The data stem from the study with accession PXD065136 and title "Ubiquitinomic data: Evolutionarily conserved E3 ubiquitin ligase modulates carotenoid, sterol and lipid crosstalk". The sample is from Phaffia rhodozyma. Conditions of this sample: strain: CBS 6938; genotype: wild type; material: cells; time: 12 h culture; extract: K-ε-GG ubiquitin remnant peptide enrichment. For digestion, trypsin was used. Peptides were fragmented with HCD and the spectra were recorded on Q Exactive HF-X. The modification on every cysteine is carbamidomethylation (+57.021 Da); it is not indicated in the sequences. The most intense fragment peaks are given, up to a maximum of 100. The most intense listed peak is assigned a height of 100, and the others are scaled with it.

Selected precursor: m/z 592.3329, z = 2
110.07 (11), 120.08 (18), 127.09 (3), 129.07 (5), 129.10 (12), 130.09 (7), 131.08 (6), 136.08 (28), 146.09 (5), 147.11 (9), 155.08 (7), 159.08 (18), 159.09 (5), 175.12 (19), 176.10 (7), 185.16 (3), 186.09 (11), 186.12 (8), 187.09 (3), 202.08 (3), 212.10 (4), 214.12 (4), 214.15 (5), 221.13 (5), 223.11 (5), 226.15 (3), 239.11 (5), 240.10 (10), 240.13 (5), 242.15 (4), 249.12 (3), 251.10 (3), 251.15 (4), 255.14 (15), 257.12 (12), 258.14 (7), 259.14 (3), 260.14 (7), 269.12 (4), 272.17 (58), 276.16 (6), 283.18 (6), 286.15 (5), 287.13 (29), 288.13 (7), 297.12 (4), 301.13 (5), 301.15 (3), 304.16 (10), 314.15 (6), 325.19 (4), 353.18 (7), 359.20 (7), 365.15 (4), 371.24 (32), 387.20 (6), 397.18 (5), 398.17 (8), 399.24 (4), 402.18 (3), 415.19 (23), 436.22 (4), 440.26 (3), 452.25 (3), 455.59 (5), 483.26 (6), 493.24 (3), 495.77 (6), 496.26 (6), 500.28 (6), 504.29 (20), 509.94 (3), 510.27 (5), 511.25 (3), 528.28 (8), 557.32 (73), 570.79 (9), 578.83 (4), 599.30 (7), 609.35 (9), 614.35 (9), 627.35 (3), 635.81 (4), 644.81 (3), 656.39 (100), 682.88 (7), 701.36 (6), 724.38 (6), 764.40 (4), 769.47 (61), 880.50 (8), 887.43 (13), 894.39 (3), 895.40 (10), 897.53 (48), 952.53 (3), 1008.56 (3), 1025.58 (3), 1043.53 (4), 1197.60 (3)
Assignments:
- 131.08: a2+
- 159.08: b2+
- 159.09: W immonium
- 175.12: y1+
- 186.09: internal GQ
- 214.15: internal QI-CO
- 242.15: internal QI
- 255.14: y2-NH3+
- 257.12: internal QQ
- 259.14: a3+
- 269.12: b3-H2O+
- 272.17: y2+
- 286.15: internal VW
- 287.13: b3+
- 314.15: internal GQQ
- 371.24: y3+
- 387.20: a4+
- 397.18: b4-H2O+
- 398.17: b4-NH3+
- 399.24: internal IVW
- 415.19: b4+
- 500.28: a5+
- 510.27: b5-H2O+
- 511.25: b5-NH3+
- 528.28: b5+
- 557.32: y4+
- 627.35: b6+
- 656.39: y5+
- 769.47: y6+
- 880.50: y7-NH3+
- 897.53: y7+
- 1008.56: y8-NH3+
- 1025.58: y8+
Suggested sequence: TGQQIVWVPR
Estimated probability: 99%
Mods: none
Error: +0.3 ppm
Explained intensity: 59%
Bonds covered: 8 of 9
Protein match: Uncharacterized conserved protein (A0A0F7SK20)
Position in protein: 845-854